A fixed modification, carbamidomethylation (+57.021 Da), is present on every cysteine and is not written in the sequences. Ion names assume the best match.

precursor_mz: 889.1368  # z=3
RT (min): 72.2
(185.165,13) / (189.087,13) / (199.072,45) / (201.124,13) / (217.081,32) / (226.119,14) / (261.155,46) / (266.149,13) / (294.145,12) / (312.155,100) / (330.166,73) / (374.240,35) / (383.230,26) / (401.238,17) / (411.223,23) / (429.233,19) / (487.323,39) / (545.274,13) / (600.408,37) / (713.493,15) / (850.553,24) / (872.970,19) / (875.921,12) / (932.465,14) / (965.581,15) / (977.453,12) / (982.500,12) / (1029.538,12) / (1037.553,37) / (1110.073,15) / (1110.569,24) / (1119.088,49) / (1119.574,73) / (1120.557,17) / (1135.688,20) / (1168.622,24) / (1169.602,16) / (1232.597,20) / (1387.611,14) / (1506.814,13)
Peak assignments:
| m/z | ion |
|---|---|
| 261.155 | y2 +NK |
| 374.240 | y3 +L |
| 487.323 | y4 +L |
| 600.408 | y5 +L |
| 713.493 | y6 +I |
| 850.553 | y7 +H |
| 965.581 | y8 +D |
| 1135.688 | y10 +GL |
| 1506.814 | y13 +NQE |
| 872.970 | y15^2 +HT |
| 1037.553 | y18^2 +SLE |
| 1119.088 | y19^2 +Y |
| 1168.622 | y20^2 +V |
| 217.081 | b2 +ES |
| 330.166 | b3 +L |
| 429.233 | b4 +V |
| 1110.073 | y19-H2O^2 |
| 1110.569 | y19-NH3^2 |
| 199.072 | b2-H2O |
| 312.155 | b3-H2O |
| 411.223 | b4-H2O |
| 189.087 | a2 |
| 401.238 | a4 |
| 201.124 | int SL |
Top candidate: ESLVYSLEHTNQEGLDHILLLNK
Reliability: 99%
Also possible: none
Formula: C118H189N31O39
Mass error: +4.8 ppm
Bonds covered: 14 of 22
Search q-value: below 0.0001
Species: Drosophila melanogaster
Measured neutral mass: 2664.389 Da
Residues whose order the peaks leave open: E1-S2, S6-E8, H9-T10, N11-E13, G14-L15, N22-K23

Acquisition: The sample was obtained from Drosophila melanogaster. The study examines how the CELF family RNA-binding protein Bruno 1 (Bru1) controls myofibril assembly, growth and maturation and a developmental splicing transition in Drosophila indirect flight muscle. Whole-proteome label-free mass spectrometry compared control (w1118) and bru1 mutant (bru1M2) flight muscle at 72 h after puparium formation and in 1-day adults, with 4 biological replicates per genotype, alongside mRNA-Seq. Cleaved with trypsin. Spectra were acquired by HCD fragmentation; the instrument was Q Exactive HF.